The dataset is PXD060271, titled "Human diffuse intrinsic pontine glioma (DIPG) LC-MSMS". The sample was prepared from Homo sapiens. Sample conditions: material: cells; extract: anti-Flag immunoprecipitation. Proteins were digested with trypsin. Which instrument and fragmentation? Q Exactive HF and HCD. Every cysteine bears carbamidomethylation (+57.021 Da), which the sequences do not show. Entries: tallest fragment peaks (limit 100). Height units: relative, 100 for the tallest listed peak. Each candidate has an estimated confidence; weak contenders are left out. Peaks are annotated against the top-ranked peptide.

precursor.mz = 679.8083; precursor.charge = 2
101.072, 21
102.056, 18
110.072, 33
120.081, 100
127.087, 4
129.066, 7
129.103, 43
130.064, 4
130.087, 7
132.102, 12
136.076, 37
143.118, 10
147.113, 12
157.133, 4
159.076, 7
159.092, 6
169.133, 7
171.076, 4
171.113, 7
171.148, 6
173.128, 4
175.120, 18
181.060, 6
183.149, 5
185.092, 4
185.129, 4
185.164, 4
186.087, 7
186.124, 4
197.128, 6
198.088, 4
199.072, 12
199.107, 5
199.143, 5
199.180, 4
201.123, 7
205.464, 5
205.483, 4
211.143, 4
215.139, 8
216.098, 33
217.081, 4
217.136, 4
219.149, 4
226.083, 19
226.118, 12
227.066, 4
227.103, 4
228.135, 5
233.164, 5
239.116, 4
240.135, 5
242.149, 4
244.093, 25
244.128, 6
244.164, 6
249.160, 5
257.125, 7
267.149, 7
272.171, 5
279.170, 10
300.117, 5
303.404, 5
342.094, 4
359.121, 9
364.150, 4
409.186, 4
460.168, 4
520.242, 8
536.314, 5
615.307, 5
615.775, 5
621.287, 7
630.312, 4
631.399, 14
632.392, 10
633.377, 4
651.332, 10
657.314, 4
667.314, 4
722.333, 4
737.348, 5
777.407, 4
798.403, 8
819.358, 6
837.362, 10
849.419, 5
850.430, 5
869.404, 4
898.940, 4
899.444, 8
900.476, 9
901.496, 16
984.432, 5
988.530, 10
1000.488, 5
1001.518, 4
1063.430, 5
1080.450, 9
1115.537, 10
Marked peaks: 132.102 y_1 | 279.170 y_2 | 536.314 y_4 | 651.332 y_5 | 798.403 y_6 | 899.444 y_7 | 1000.488 y_8 | 1115.537 y_9 | 244.093 b_2 | 359.121 b_3 | 460.168 b_4 | 1080.450 b_9 | 226.083 b_2-H2O | 227.066 b_2-NH3 | 342.094 b_3-NH3 | 1063.430 b_9-NH3 | 216.098 a_2 | 364.150 TFD internal | 520.242 FDKE internal | 102.056 immonium E | 120.081 immonium F
Match: NEDTTFDKEFL
Est. probability: 99%
Modified residues: none
Elemental formula: C60H87N13O23
Precursor mass error: -1.3 ppm
Share of listed intensity explained: 34%
Bonds covered: 8 of 10
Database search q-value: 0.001
Observed mass: 1357.602 Da